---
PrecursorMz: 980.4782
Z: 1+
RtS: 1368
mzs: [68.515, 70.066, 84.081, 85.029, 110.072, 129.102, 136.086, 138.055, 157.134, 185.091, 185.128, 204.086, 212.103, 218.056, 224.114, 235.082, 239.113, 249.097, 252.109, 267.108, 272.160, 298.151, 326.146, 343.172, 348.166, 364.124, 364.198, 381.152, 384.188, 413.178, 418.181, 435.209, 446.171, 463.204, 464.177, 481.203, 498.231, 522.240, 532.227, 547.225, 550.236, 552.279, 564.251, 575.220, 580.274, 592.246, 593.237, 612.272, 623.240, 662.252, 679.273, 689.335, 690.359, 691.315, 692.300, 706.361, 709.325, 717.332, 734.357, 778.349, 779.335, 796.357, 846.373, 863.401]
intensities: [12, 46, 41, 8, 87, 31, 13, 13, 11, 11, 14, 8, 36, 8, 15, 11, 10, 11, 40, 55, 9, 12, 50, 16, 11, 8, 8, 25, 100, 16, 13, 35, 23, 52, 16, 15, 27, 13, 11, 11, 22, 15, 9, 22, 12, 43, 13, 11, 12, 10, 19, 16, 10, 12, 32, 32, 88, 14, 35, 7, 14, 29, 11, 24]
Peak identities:
  384.188 y3
  709.325 y6
  110.072 H immonium
  267.108 int HE
  463.204 int PNNH
  326.146 int PNN
  70.066 P immonium
  592.246 int PNNHE
  252.109 int NH
  212.103 int PN
  734.357 b7
  692.300 y6-NH3
  706.361 a7
  796.357 y7
  498.231 y4
  381.152 int NHE
  863.401 b8
  413.178 int SPNN
  481.203 y4-NH3
  224.114 int NH-CO
  185.128 b2
  717.332 b7-NH3
  779.335 y7-NH3
  691.315 y6-H2O
  580.274 b6-NH3
  612.272 y5
  249.097 int HE-H2O
  185.091 int SP
  157.134 a2
  846.373 b8-NH3
  239.113 int HE-CO
  272.160 b3
  778.349 y7-H2O
Likeliest peptide: ALSPNNHEV (0.99)
Modified residues: none | Precursor error: -1.4 ppm | Explained intensity: 68%

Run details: The sample is from Homo sapiens. The peptides under study were measured in the absence of a protease digestion step. MS used: Q Exactive.